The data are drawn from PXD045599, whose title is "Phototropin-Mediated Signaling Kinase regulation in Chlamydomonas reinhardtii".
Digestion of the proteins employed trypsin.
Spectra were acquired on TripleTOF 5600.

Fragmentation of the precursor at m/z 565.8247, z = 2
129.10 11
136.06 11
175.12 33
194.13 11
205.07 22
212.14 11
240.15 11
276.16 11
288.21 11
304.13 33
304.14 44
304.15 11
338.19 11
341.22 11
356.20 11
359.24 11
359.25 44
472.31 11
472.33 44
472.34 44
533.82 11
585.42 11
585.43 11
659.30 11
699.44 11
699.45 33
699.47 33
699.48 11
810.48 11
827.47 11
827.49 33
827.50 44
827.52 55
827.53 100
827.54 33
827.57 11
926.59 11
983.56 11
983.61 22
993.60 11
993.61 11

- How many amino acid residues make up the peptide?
  A total of 10 residues.

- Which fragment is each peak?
  b2: 205.07
b3: 304.14
QNI internal: 356.20
y3: 359.24
y4: 472.33
y5: 585.42
y6: 699.45
y7-NH3: 810.48
y7: 827.52
y8: 926.59
y9: 983.61

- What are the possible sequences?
  #1 M[Oxidation]GVQNILALR (high)

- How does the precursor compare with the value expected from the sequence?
  +6.3 ppm, based on a calculated m/z of 565.8212.